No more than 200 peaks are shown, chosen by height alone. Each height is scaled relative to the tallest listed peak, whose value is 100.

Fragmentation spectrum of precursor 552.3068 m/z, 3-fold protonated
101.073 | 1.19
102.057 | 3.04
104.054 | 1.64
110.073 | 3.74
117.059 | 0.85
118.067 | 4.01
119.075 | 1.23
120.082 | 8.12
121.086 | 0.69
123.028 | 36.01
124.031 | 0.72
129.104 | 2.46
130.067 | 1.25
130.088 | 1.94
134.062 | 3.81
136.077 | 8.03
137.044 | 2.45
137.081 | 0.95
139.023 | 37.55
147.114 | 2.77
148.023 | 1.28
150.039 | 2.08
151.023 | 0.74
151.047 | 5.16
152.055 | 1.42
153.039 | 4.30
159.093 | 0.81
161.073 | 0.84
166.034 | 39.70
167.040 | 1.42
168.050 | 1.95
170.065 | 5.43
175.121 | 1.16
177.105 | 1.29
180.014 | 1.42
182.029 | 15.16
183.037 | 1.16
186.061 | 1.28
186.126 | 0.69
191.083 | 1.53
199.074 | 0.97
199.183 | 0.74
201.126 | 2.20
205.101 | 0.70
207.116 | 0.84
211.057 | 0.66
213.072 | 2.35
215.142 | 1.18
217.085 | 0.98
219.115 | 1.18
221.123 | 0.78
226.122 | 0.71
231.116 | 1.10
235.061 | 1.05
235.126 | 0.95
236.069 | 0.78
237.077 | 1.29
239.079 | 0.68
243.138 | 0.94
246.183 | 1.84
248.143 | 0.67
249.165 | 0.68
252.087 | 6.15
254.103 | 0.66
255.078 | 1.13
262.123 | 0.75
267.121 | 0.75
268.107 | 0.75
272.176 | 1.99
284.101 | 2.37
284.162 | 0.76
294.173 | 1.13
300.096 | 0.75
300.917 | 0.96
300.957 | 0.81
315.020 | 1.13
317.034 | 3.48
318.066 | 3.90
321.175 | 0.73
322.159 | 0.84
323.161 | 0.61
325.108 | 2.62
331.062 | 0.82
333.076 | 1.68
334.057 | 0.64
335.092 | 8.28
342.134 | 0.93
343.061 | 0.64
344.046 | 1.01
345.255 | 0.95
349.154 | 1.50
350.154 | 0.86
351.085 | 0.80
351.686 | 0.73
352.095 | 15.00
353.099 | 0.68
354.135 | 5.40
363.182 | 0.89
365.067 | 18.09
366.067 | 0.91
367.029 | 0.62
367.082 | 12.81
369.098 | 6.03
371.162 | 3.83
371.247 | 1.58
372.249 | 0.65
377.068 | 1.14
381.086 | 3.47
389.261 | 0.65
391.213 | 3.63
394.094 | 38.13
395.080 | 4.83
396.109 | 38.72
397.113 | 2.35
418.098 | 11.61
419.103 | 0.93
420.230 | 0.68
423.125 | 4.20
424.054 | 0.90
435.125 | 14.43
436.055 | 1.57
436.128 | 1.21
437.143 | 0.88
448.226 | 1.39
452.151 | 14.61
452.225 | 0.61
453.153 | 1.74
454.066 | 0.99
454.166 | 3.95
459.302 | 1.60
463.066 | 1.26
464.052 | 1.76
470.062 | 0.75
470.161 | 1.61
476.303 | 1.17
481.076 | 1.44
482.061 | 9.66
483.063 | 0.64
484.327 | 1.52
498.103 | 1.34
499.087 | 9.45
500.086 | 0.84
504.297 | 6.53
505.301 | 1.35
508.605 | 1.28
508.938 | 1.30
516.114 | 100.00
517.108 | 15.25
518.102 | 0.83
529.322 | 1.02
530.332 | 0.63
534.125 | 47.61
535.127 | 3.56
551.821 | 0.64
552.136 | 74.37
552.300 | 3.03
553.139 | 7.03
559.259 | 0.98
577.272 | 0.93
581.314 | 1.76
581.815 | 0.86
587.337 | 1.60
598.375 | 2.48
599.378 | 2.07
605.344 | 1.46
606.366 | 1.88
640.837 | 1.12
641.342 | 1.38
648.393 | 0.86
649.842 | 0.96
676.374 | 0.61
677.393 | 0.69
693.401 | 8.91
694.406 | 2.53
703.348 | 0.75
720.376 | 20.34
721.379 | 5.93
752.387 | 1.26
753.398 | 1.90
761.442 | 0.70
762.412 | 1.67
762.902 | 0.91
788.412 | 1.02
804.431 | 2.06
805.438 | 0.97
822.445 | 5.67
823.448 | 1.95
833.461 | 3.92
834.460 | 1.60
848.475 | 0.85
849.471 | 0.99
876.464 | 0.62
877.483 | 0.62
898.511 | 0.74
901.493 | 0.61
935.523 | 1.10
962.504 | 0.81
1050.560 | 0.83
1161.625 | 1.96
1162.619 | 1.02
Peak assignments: 147.114 = y1, 246.183 = y2, 345.255 = y3, 459.302 = y4, 606.366 = y5, 693.401 = y6, 822.445 = y7, 935.523 = y8, 1050.560 = y9, 391.213 = b3, 504.297 = b4, 605.344 = b5, 720.376 = b6, 833.461 = b7, 962.504 = b8, 129.104 = y1-H2O, 130.088 = y1-NH3, 676.374 = y6-NH3, 804.431 = y7-H2O, 587.337 = b5-H2O, 294.173 = b5-H2O^2+, 703.348 = b6-NH3, 351.686 = b6-H2O^2+, 476.303 = a4, 552.300 = p^3+, 102.057 = immonium E, 120.082 = immonium F, 136.077 = immonium Y, 121.086 = immonium F 13C, 137.081 = immonium Y 13C, 505.301 = b4 13C, 694.406 = y6 13C, 721.379 = b6 13C, 805.438 = y7-H2O 13C, 823.448 = y7 13C, 834.460 = b7 13C
Ranking: {"RYAITDLESFNVVK": "fairly high, 90%"}
PTMs: none | Elemental formula: C75H119N19O23 | Error: +15.7 ppm | Protein: Malonyl CoA-acyl carrier protein transacylase (KII88_02125, A0AB35FY53) | Residues: 291-304 | Stretches of unproven order: R1-A3
Apparently also in the isolation window: KVGMIFQSYNLVPR (3+, m/z 551.31): 175.121 = y1, 272.176 = y2, 371.247 = y3, 484.327 = y4, 529.322 = b5, 598.375 = y5, 761.442 = y6, 848.475 = y7

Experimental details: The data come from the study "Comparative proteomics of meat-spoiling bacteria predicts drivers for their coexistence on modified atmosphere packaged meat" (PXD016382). Protease: trypsin. Mass spectrometer: Q Exactive HF-X. Fragmentation method: HCD.